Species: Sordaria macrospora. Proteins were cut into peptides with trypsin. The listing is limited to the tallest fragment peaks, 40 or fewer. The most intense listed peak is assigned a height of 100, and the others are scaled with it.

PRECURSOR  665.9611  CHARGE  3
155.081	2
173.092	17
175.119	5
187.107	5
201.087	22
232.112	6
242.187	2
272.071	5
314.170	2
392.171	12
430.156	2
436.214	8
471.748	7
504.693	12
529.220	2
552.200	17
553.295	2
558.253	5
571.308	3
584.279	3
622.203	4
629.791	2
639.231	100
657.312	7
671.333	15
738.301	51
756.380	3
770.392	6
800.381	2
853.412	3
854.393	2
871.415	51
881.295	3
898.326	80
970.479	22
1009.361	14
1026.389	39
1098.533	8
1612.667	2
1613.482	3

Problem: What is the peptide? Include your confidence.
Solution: AELKEGQDVQC(+57.02)VSC(+57.02)GC(+57.02)R
Posterior probability: 0.99

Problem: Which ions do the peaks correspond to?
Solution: {"y1+": 175.119, "y3+": 392.171, "y4+": 552.200, "y5+": 639.231, "y6+": 738.301, "y7+": 898.326, "y8+": 1026.389, "b2+": 201.087, "b3+": 314.170, "b5+": 571.308, "b7+": 756.380, "b8+": 871.415, "b8++": 436.214, "b9+": 970.479, "b10+": 1098.533, "b11++": 629.791, "y5-NH3+": 622.203, "y7-NH3+": 881.295, "y8-NH3+": 1009.361, "y8-H2O++": 504.693, "b5-H2O+": 553.295, "b8-H2O+": 853.412, "b8-NH3+": 854.393, "a2+": 173.092, "int VS": 187.107, "int LK": 242.187, "int EGQD": 430.156}